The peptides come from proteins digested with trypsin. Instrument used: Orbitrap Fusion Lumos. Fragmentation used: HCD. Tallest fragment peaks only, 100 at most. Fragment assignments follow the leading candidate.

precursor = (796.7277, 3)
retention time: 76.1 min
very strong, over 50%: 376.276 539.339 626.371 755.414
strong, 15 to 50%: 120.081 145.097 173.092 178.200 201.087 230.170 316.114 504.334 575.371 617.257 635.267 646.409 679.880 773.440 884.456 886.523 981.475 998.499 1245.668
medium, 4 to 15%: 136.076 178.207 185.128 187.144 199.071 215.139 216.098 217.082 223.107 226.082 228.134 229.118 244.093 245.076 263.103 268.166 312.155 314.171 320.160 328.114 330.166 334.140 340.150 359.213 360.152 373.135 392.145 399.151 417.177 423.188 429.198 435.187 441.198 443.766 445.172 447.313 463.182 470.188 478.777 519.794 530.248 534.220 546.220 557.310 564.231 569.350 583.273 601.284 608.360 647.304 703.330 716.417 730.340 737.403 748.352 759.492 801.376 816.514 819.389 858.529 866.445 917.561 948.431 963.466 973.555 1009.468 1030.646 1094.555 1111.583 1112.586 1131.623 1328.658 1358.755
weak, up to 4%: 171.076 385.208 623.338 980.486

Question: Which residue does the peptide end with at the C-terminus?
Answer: Lysine, symbol K.

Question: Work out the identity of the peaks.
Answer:
- 376.276: y1
- 539.339: y2
- 626.371: y3
- 755.414: y4
- 884.456: y5
- 998.499: y6
- 1111.583: y7
- 173.092: b2
- 320.160: b3
- 435.187: b4
- 564.231: b5
- 635.267: b6
- 748.352: b7
- 819.389: b8
- 948.431: b9
- 608.360: y3-H2O
- 737.403: y4-H2O
- 866.445: y5-H2O
- 980.486: y6-H2O
- 981.475: y6-NH3
- 1094.555: y7-NH3
- 417.177: b4-H2O
- 546.220: b5-H2O
- 617.257: b6-H2O
- 730.340: b7-H2O
- 801.376: b8-H2O
- 145.097: a2
- 185.128: internal AI
- 187.144: internal TL-CO
- 199.071: internal DT-H2O
- 201.087: internal EA
- 215.139: internal TL
- 216.098: internal NE-CO
- 217.082: internal DT
- 226.082: internal NE-H2O
- 228.134: internal LN
- 229.118: internal LD
- 244.093: internal NE
- 245.076: internal DE
- 263.103: internal FD
- 312.155: internal LDT-H2O
- 314.171: internal EAI
- 316.114: internal DEA
- 330.166: internal LDT
- 334.140: internal AFD
- 373.135: internal NEE
- 385.208: internal EAIA
- 392.145: internal FDE
- 429.198: internal DEAI
- 463.182: internal AFDE
- 120.081: imm(F)
- 136.076: imm(Y)
- 230.170: tag ion
- 1112.586: y7 isotope

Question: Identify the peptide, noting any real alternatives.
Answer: TAFDEAIAELDTLNEESYK[+229.1629] (99%)

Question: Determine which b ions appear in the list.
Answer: b2, b3, b4, b5, b6, b7, b8 and b9.

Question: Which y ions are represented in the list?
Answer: y1, y2, y3, y4, y5, y6 and y7.